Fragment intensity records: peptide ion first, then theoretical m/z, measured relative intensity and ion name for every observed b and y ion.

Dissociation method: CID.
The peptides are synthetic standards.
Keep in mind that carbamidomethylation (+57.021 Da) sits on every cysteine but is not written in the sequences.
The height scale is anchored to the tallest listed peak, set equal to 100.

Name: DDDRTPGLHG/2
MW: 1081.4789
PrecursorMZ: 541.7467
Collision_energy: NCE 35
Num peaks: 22
213.098 15 y2
231.061 1 b2
291.156 2 y6²⁺
302.122 1 b5²⁺
326.182 1 y3
346.088 1 b3
369.206 16 y7²⁺
379.159 1 b7²⁺
383.204 2 y4
426.720 100 y8²⁺
480.257 11 y5
484.233 42 y9²⁺
502.189 7 b4
504.231 69 b9²⁺
581.304 3 y6
603.237 7 b5
700.290 1 b6
737.405 1 y7
757.311 3 b7
852.432 3 y8
870.395 52 b8
967.459 1 y9

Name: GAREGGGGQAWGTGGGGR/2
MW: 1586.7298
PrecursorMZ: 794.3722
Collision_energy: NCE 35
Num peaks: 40
232.140 1 y2
285.167 16 b3
289.162 5 y3
346.183 11 y4
403.205 25 y5
414.210 24 b4
471.231 9 b5
473.728 2 y10²⁺
502.239 1 y11²⁺
504.252 22 y6
514.239 4 b11²⁺
528.253 15 b6
559.260 2 y13²⁺
561.274 99 y7
585.274 13 b7
593.273 3 b13²⁺
642.295 20 b8
650.295 3 b15²⁺
652.292 2 y15²⁺
678.806 1 b16²⁺
707.316 8 b17²⁺
730.343 80 y16²⁺
747.353 92 y8
765.861 12 y17²⁺
770.354 46 b9
818.390 58 y9
841.391 52 b10
946.449 17 y10
1003.470 31 y11
1027.470 85 b11
1060.492 32 y12
1084.492 27 b12
1117.513 33 y13
1174.535 100 y14
1185.540 30 b13
1242.561 18 b14
1299.583 10 b15
1303.577 58 y15
1356.604 7 b16
1413.625 25 b17

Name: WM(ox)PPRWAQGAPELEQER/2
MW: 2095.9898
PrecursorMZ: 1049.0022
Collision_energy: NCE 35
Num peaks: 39
334.122 6 b2
431.175 3 b3
432.220 28 y3
486.243 5 y8²⁺
528.228 2 b4
561.263 4 y4
599.285 2 b10²⁺
614.302 5 y11²⁺
674.347 62 y5
684.329 9 b5
707.341 2 y12²⁺
712.332 5 b12²⁺
768.874 5 b13²⁺
785.392 6 y13²⁺
803.389 5 y6
833.396 9 b14²⁺
833.918 9 y14²⁺
870.408 8 b6
882.445 100 y15²⁺
897.425 3 b15²⁺
900.442 30 y7
941.445 14 b7
955.963 6 y16²⁺
971.479 15 y8
1028.501 19 y9
1069.504 13 b8
1126.525 4 b9
1156.559 3 y10
1197.562 13 b10
1227.596 11 y11
1294.615 1 b11
1413.676 29 y12
1423.658 25 b12
1536.742 3 b13
1665.784 22 b14
1666.830 10 y14
1763.882 2 y15
1793.843 2 b15
1922.885 19 b16

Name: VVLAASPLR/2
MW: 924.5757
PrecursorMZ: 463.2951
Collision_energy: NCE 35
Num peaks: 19
175.119 1 y1
199.144 35 b2
272.166 1 y5²⁺
288.203 1 y2
307.685 1 y6²⁺
312.228 20 b3
364.227 40 y7²⁺
383.265 25 b4
385.256 10 y3
413.761 3 y8²⁺
454.302 52 b5
472.288 38 y4
541.334 5 b6
543.325 50 y5
614.362 43 y6
638.387 1 b7
727.446 100 y7
751.471 1 b8
826.515 1 y8

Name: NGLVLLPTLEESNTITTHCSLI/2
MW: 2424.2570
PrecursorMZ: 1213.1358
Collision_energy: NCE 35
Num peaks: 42
384.224 2 b4
492.249 1 y4
497.308 4 b5
610.392 11 b6
629.308 3 y5
707.445 1 b7
730.355 3 y6
752.851 1 y13²⁺
808.493 1 b8
809.393 1 y14²⁺
831.403 14 y7
859.917 1 y15²⁺
908.443 6 y16²⁺
921.577 3 b9
944.487 4 y8
964.985 6 y17²⁺
967.515 1 b18²⁺
1021.527 4 y18²⁺
1045.535 3 y9
1047.530 1 b19²⁺
1050.619 3 b10
1071.062 5 y19²⁺
1091.046 3 b20²⁺
1127.604 1 y20²⁺
1147.589 15 b21²⁺
1156.114 2 y21²⁺
1159.578 5 y10
1179.662 4 b11
1246.610 7 y11
1266.694 2 b12
1375.652 6 y12
1380.737 2 b13
1481.785 3 b14
1504.695 12 y13
1594.869 4 b15
1617.779 3 y14
1695.916 1 b16
1718.827 2 y15
1796.964 1 b17
1815.879 100 y16
1928.963 12 y17
1934.023 1 b18

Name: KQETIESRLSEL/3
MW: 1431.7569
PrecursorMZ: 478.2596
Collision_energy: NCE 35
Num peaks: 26
193.605 1 b3²⁺
244.129 1 b4²⁺
257.161 1 b2
261.145 1 y2
300.671 1 b5²⁺
309.184 1 y5²⁺
348.177 1 y3
365.193 1 b6²⁺
386.203 1 b3
417.222 1 y7²⁺
461.261 1 y4
486.759 1 b8²⁺
487.251 1 b4
524.288 1 y9²⁺
543.301 2 b9²⁺
586.817 5 b10²⁺
588.809 1 y10²⁺
600.335 1 b5
617.362 1 y5
651.338 100 b11²⁺
704.394 1 y6
729.378 1 b6
816.410 1 b7
833.436 1 y7
946.520 1 y8
1172.627 1 b10

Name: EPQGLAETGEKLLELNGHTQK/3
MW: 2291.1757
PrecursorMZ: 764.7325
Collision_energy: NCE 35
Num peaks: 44
227.103 1 b2
257.143 1 y4²⁺
275.171 1 y2
355.161 1 b3
376.219 4 y3
399.217 2 y7²⁺
412.183 1 b4
463.738 1 y8²⁺
513.278 2 y4
520.280 3 y9²⁺
525.267 1 b5
570.299 6 y5
596.304 1 b6
627.322 1 b12²⁺
640.870 4 y11²⁺
683.864 17 b13²⁺
684.342 14 y6
725.346 3 b7
733.902 7 y13²⁺
748.386 3 b14²⁺
784.426 13 y14²⁺
797.426 7 y7
826.394 1 b8
848.947 27 y15²⁺
861.949 1 b16²⁺
883.416 3 b9
884.465 100 y16²⁺
890.460 2 b17²⁺
926.469 10 y8
941.007 9 y17²⁺
958.989 1 b18²⁺
969.518 23 y18²⁺
1009.513 3 b19²⁺
1012.458 1 b10
1033.547 6 y19²⁺
1039.553 4 y9
1073.542 4 b20²⁺
1082.074 1 y20²⁺
1140.553 1 b11
1152.637 1 y10
1253.637 1 b12
1280.732 1 y11
1409.775 1 y12
1495.764 1 b14

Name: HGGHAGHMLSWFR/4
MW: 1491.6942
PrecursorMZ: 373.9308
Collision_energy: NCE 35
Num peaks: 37
130.394 5 b4³⁺
154.073 1 b5³⁺
173.080 2 b6³⁺
175.119 10 y1
195.088 12 b2
230.606 2 b5²⁺
252.109 2 b3
254.637 5 y3²⁺
259.117 1 b6²⁺
262.447 18 b8³⁺
298.153 7 y4²⁺
300.142 30 b9³⁺
322.187 22 y2
327.646 93 b7²⁺
329.152 33 b10³⁺
345.173 2 y8³⁺
389.168 3 b4
391.179 5 b11³⁺
393.167 100 b8²⁺
414.538 4 y10³⁺
420.215 9 y6²⁺
433.545 1 y11³⁺
440.201 1 b12³⁺
449.709 15 b9²⁺
460.205 6 b5
493.225 9 b10²⁺
508.267 24 y3
517.227 7 b6
517.255 7 y8²⁺
552.774 14 y9²⁺
595.299 72 y4
654.286 2 b7
659.799 1 b12²⁺
678.325 1 y12²⁺
708.383 6 y5
785.326 1 b8
839.423 1 y6

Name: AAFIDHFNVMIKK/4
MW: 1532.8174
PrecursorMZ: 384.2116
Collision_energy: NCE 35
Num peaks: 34
130.102 1 y3³⁺
138.108 1 y2²⁺
143.081 4 b2
147.113 1 y1
194.650 1 y3²⁺
260.170 1 y4²⁺
275.208 1 y2
290.150 1 b3
309.704 1 y5²⁺
328.164 1 b6²⁺
339.529 1 y8³⁺
377.871 1 y9³⁺
388.292 1 y3
401.698 1 b7²⁺
415.566 5 y10³⁺
440.260 1 y7²⁺
458.719 3 b8²⁺
464.588 100 y11³⁺
488.267 14 y12³⁺
508.253 1 b9²⁺
508.789 1 y8²⁺
518.261 1 b5
519.332 1 y4
566.303 3 y9²⁺
573.774 1 b10²⁺
618.401 1 y5
622.845 3 y10²⁺
630.316 1 b11²⁺
655.320 1 b6
696.379 1 y11²⁺
732.444 1 y6
916.431 1 b8
1015.500 1 b9
1131.598 1 y9

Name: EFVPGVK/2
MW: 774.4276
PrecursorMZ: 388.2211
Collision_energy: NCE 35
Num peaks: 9
147.113 3 y1
246.181 1 y2
250.166 2 y5²⁺
376.187 1 b3
400.255 100 y4
473.239 1 b4
499.324 7 y5
629.329 1 b6
646.392 1 y6

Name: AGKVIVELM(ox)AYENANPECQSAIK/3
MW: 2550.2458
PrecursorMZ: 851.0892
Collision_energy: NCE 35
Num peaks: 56
257.161 1 b3
260.197 2 y2
331.234 3 y3
349.216 1 b7²⁺
353.681 1 y6²⁺
356.229 2 b4
405.758 1 b8²⁺
418.203 6 y7²⁺
418.266 6 y4
466.729 20 y8²⁺
469.313 8 b5
479.276 1 b9²⁺
514.794 5 b10²⁺
523.750 9 y9²⁺
546.325 6 y5
559.269 2 y10²⁺
568.382 15 b6
596.326 3 b11²⁺
616.290 5 y11²⁺
660.847 6 b12²⁺
680.812 6 y12²⁺
697.424 10 b7
706.355 10 y6
717.869 6 b13²⁺
753.387 39 b14²⁺
762.343 21 y13²⁺
797.862 16 y14²⁺
810.409 65 b15²⁺
810.508 65 b8
835.398 10 y7
871.380 4 y15²⁺
923.456 6 b17²⁺
927.922 6 y16²⁺
932.451 100 y8
957.544 7 b9
992.443 7 y17²⁺
1003.471 3 b18²⁺
1028.581 7 b10
1041.977 5 y18²⁺
1046.494 35 y9
1067.501 6 b19²⁺
1098.519 2 y19²⁺
1111.017 4 b20²⁺
1117.531 7 y10
1146.535 8 b21²⁺
1148.053 7 y20²⁺
1191.644 7 b11
1203.077 10 b22²⁺
1231.574 8 y11
1240.612 1 y22²⁺
1320.687 5 b12
1360.616 5 y12
1434.730 3 b13
1505.767 4 b14
1523.679 1 y13
1619.810 5 b15